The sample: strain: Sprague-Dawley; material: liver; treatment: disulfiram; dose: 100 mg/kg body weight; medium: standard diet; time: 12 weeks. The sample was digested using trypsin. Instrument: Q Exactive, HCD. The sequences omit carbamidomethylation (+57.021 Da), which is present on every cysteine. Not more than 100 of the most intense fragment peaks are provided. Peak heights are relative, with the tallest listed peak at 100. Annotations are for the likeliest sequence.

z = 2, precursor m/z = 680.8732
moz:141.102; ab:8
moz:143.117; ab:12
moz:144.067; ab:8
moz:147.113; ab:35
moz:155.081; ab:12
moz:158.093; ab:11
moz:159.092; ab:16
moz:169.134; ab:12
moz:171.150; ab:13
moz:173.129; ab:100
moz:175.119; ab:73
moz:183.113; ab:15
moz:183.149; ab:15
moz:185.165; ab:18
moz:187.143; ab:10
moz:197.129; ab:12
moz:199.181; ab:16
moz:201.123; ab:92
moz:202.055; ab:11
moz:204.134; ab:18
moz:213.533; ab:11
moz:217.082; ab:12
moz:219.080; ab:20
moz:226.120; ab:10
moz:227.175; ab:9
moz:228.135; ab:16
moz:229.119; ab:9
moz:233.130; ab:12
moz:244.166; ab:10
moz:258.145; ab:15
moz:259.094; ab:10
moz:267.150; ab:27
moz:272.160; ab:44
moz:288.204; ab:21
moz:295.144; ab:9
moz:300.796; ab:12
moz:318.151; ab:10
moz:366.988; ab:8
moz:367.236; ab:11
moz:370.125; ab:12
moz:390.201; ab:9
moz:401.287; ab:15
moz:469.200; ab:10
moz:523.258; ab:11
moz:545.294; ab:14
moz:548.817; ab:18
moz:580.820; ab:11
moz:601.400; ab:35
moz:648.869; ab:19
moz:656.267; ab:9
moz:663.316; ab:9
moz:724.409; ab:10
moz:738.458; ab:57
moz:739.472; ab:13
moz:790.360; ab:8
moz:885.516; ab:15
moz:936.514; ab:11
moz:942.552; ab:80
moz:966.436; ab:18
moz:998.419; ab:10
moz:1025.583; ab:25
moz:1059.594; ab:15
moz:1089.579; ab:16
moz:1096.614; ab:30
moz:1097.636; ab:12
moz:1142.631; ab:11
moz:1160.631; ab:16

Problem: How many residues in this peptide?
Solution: Its length is 12 residues.

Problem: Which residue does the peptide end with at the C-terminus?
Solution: Arginine, R.

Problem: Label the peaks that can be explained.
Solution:
ion	m/z
y1 +R	175.119
y2 +I	288.204
y3 +I	401.287
y5 +SL	601.400
y6 +H	738.458
y7 +F	885.516
y8 +G	942.552
y9 +M[+15.9949]	1089.579
y9^2	545.294
y10 +A	1160.631
y10^2	580.820
b2 +SL	201.123
b3 +A	272.160
y1-17	158.093
y9-64	1025.583
y10-18	1142.631
y10-64^2	548.817
b2-18	183.113
a2	173.129
a3	244.166
precursor-64^2	648.869
int LI-28	199.181
int AM[+15.9949]	219.080
int LI	227.175

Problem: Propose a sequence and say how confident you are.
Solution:
  SLAM[+15.9949]GFHSLIIR (very high, 99%)

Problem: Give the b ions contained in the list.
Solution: b2 and b3.

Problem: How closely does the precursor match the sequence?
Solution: By calculation the m/z is 680.8739, which means an error of -1.1 ppm.